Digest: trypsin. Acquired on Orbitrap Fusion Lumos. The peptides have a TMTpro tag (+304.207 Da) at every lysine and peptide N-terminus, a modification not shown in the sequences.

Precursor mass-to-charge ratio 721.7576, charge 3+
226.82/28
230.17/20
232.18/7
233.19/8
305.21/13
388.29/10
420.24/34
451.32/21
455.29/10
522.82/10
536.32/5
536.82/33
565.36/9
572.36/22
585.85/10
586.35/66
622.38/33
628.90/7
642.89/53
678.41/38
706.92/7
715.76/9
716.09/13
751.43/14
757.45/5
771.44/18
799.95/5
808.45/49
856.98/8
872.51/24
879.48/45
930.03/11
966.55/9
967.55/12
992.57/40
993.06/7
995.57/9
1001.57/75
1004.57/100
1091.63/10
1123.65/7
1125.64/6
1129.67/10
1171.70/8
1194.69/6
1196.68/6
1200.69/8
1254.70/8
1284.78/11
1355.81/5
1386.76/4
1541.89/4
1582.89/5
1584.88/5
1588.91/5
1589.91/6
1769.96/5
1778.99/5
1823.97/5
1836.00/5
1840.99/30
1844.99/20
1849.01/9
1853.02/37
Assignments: b5^2+ at 586.35; b6^2+ at 642.89; y5 at 808.45; y6 at 879.48; y7 at 992.57; b7^2+ at 678.41; b1 at 420.24; y3 at 622.38; b4^2+ at 536.82; y11^2+ at 872.51; y1 at 451.32; b9^2+ at 771.44; y4 at 751.43; precursor-NH3^3+ at 716.09; cleaved tag at 305.21; b6 at 1284.78; b3^2+ at 455.29; y8 at 1091.63; y2 at 565.36; precursor-H2O^3+ at 715.76; b11^2+ at 856.98; b5 at 1171.70; y9 at 1254.70; b8^2+ at 706.92; b10^2+ at 799.95; b7 at 1355.81; b9 at 1541.89
Top candidate: DGKYVLAGEGNK
Confidence: 99%
Modified residues: only the fixed ones
Calculated mass: 2162.2517 Da
Error: -0.3 ppm
Measured neutral mass: 2162.251 Da
Stretches of unproven order: G2-K3